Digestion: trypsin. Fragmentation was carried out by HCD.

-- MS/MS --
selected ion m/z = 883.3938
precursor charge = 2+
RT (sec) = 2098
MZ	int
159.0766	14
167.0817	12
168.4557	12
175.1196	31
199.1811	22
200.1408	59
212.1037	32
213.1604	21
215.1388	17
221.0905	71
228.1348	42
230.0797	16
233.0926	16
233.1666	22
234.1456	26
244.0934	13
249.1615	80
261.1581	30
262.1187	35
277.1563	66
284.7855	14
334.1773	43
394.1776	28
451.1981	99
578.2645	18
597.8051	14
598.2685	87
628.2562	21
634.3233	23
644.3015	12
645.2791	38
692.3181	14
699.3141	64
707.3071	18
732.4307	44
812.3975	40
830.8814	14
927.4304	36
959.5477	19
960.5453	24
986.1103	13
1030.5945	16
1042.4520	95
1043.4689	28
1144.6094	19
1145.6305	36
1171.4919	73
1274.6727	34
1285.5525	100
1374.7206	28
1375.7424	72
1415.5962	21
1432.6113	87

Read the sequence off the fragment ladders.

The precursor m/z of 883.3938 at charge 2+ translates to a neutral mass of 1764.773 Da.

y ions in order from the C-terminus, measured from water plus a proton (19.018):
y2 234.1456: +215.1278 = maybe K + S; order not shown
y3 394.1776: +160.0320 = C(+57.02)
y4 451.1981: +57.0205 = G
y5 598.2685: +147.0704 = F
y6 699.3141: +101.0456 = T
y7 812.3975: +113.0834 = L/I
y8 927.4304: +115.0329 = D
y9 1042.4520: +115.0216 = D
y10 1171.4919: +129.0399 = E
y11 1285.5525: +114.0606 = N
y12 1432.6113: +147.0588 = F
Delta mass, final y ion to intact peptide (MH+): 333.17 = a stretch that the mass alone does not identify

The b series goes from the N-terminus, and its starting value is a proton (1.007):
b2 221.0905: +220.0832 = maybe G + Y; order not shown
b3 334.1773: +113.0868 = L/I

Sequence with mass gaps: <220.0832>LFNEDDLTFGC[+57.0215]<215.1278>. Any L could be I.

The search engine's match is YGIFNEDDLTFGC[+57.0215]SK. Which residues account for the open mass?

Gap 220.0832 -> YG (220.085)
Gap 215.1278 -> SK (215.127)
The whole peptide comes to 1764.767 Da, against 1764.773 measured.

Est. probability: 0.99
Peak assignments: y2 (234.1456); y3 (394.1776); y4 (451.1981); y5 (598.2685); y6 (699.3141); y7 (812.3975); y8 (927.4304); y9 (1042.4520); y10 (1171.4919); y11 (1285.5525); y12 (1432.6113); b2 (221.0905); b3 (334.1773); y12-NH3 (1415.5962); b5-NH3 (578.2645); b6-NH3 (707.3071); internal-LT (215.1388); internal-IF-CO (233.1666); internal-NE (244.0934); internal-IF (261.1581); internal-FN (262.1187)